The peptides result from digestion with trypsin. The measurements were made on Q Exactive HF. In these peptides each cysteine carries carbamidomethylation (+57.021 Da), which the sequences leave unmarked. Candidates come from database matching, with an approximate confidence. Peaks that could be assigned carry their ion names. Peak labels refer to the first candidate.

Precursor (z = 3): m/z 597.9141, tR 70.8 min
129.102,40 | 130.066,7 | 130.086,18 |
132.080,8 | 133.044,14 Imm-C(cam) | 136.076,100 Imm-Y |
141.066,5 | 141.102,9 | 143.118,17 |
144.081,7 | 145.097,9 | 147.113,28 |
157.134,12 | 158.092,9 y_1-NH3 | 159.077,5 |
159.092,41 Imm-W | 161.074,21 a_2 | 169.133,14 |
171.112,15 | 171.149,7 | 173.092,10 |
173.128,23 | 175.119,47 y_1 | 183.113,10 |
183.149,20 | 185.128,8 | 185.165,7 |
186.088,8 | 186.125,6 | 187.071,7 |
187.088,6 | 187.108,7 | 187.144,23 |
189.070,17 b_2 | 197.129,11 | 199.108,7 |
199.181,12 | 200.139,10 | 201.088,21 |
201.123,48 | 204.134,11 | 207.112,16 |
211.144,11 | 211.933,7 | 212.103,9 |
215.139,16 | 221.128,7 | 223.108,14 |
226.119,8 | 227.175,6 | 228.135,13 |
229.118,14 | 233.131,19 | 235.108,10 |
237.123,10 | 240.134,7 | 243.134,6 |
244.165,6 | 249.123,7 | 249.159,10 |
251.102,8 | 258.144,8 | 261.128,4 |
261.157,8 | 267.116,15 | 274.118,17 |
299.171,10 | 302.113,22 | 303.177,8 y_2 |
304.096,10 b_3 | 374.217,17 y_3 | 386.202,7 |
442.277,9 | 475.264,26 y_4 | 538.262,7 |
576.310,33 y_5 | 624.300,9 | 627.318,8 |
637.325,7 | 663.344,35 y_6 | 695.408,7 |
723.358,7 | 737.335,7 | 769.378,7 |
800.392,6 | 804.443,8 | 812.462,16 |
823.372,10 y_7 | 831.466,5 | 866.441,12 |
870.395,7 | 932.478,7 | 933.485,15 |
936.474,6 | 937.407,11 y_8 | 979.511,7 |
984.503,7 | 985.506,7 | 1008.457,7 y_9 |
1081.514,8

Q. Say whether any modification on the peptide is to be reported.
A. No, nothing to report.

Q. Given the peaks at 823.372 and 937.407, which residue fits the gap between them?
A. Observed 114.035, residue mass 114.043, matched to asparagine (N).

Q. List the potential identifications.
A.
* GMDWMYANCSTTAQR (0.99)

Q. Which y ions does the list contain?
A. y1, y2, y3, y4, y5, y6, y7, y8 and y9.

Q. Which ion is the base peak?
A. m/z 136.076, ion Imm-Y, the immonium ion of tyrosine.